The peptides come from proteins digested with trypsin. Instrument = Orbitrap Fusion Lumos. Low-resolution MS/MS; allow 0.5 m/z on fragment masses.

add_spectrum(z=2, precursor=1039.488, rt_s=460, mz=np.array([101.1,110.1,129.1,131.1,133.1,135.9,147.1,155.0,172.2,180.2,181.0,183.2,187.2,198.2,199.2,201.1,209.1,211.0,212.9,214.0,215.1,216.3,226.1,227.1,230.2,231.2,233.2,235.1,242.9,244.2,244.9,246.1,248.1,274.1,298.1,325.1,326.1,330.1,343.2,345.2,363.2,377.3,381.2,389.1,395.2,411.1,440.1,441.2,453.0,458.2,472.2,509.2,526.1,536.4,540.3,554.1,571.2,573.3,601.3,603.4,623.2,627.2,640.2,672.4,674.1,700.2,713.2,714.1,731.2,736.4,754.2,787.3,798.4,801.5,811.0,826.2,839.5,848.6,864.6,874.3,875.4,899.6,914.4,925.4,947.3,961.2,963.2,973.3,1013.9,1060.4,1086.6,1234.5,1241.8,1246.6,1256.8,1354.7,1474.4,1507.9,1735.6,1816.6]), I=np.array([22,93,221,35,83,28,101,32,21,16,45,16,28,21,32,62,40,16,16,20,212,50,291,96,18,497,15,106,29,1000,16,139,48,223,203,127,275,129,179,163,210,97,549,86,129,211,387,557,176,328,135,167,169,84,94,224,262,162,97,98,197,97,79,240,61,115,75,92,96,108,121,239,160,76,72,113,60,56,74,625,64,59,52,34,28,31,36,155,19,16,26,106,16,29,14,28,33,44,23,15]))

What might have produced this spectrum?
QDVDLC[Carbamidomethyl]LVSSC[Carbamidomethyl]EYKHPK - confident, 99%

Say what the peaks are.
| m/z | ion |
|---|---|
| 101.1 | a1 |
| 110.1 | immonium H |
| 129.1 | y1-18 |
| 147.1 | y1 |
| 226.1 | b2-18 or y2-18 |
| 244.2 | y2 |
| 325.1 | b3-18 |
| 326.1 | b3-17 |
| 343.2 | b3 |
| 363.2 | y3-18 |
| 381.2 | y3 |
| 440.1 | b4-18 |
| 441.2 | b4-17 |
| 458.2 | b4 |
| 509.2 | y4 |
| 554.1 | b5-17 |
| 571.2 | b5 |
| 672.4 | y5 |
| 713.2 | b6-18 |
| 731.2 | b6 |
| 801.5 | y6 |
| 811.0 | y13^2 |
| 925.4 | b8-18 |
| 1234.5 | y10 |

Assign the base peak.
m/z 244.2, ion y2, the last 2 residues (PK), charge 1+.

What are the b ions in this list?
b3, b4, b5 and b6.